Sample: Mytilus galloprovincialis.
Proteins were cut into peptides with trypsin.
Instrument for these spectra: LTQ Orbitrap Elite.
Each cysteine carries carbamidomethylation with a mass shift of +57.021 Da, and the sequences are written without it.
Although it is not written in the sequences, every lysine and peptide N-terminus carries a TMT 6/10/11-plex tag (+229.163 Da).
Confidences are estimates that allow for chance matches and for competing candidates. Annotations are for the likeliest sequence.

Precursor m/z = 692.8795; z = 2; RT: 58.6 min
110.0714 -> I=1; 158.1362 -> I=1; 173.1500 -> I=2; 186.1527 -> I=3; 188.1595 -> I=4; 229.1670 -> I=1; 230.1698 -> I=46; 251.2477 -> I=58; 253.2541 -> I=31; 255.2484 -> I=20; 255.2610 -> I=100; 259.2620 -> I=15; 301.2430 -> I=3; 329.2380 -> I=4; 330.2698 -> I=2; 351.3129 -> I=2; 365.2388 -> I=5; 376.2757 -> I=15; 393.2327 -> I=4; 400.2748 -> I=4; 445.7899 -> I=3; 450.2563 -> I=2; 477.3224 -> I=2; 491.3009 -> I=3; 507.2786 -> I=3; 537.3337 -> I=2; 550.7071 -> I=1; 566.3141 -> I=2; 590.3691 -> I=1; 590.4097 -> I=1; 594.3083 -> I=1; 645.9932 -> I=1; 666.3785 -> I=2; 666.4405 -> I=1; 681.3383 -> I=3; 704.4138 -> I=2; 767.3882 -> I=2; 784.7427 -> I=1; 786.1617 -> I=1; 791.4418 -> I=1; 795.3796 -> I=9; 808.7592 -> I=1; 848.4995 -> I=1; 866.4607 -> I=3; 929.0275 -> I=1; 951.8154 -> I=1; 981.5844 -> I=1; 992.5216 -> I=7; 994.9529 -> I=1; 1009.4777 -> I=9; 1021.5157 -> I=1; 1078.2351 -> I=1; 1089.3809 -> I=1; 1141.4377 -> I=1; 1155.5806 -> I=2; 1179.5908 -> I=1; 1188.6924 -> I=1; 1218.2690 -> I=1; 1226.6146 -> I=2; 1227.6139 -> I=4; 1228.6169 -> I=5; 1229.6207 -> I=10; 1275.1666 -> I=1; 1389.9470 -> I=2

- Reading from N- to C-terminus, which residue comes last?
  K, that is, lysine.

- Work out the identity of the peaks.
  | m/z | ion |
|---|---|
| 230.1698 | cleaved tag |
| 365.2388 | a1 |
| 376.2757 | y1 |
| 393.2327 | b1 |
| 450.2563 | b2 |
| 491.3009 | y2 |
| 507.2786 | b3 |
| 566.3141 | a4 |
| 590.3691 | y3 |
| 594.3083 | b4 |
| 681.3383 | b5 |
| 704.4138 | y4 |
| 767.3882 | a6 |
| 791.4418 | y5 |
| 795.3796 | b6 |
| 992.5216 | y8 |
| 1009.4777 | b8 |

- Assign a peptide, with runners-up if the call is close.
  * YGGSSNVDK: 99%

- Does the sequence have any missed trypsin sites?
  None present.